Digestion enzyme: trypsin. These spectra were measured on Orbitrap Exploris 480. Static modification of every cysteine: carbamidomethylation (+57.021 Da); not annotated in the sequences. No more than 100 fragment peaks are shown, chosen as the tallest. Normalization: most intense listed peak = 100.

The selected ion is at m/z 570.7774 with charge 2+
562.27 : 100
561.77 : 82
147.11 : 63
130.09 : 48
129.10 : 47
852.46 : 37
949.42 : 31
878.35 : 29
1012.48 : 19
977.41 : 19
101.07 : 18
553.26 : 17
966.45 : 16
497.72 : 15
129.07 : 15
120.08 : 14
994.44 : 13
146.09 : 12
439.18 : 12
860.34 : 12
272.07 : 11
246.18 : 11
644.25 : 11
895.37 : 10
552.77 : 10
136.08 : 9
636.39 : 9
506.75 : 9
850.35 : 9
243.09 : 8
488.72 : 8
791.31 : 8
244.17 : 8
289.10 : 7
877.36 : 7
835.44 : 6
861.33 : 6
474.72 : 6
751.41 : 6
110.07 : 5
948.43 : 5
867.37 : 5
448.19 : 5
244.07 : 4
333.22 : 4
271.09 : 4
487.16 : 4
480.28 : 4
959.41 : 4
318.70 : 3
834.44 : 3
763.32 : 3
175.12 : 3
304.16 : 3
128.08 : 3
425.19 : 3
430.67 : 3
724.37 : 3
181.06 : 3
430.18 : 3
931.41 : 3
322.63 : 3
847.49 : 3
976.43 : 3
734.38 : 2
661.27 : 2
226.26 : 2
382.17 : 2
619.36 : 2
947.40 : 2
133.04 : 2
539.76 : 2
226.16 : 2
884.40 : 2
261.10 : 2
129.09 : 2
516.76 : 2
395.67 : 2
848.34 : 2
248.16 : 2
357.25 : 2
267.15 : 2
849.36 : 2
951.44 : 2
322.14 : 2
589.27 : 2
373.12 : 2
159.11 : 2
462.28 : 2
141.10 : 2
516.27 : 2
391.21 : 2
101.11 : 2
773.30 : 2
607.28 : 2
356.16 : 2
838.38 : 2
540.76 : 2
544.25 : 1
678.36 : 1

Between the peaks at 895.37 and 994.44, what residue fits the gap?
Taking the difference yields 99.07, in agreement with valine (V), residue mass 99.07.

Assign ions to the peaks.
precursor-NH3^2 562.27; precursor-H2O^2 561.77; y1 147.11; y1-NH3 130.09; y1-H2O 129.10; y7 852.46; b7-NH3 878.35; y8 1012.48; b8-NH3 977.41; a1 101.07; a8 966.45; b8^2 497.72; immonium F 120.08; b8 994.44; b7-H2O^2 439.18; b2-NH3 272.07; y2 246.18; b5-NH3 644.25; b7 895.37; y5 636.39; y8^2 506.75; b8-H2O^2 488.72; b6-NH3 791.31; b2 289.10; b7-H2O 877.36; y7-NH3 835.44; y6 751.41; b7^2 448.19; y3 333.22; b2-H2O 271.09; b4-H2O 487.16; y4 480.28; y5^2 318.70; y7-H2O 834.44; b5-NH3^2 322.63; b8-H2O 976.43; y6-NH3 734.38; b5 661.27; y5-NH3 619.36; immonium C(cam) 133.04; a2 261.10; b6-H2O^2 395.67; b5-H2O^2 322.14; b3-NH3 373.12; immonium K 101.11

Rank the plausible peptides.
#1 QCTDRFSVK, 99%

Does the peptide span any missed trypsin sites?
Yes, 1: after R5.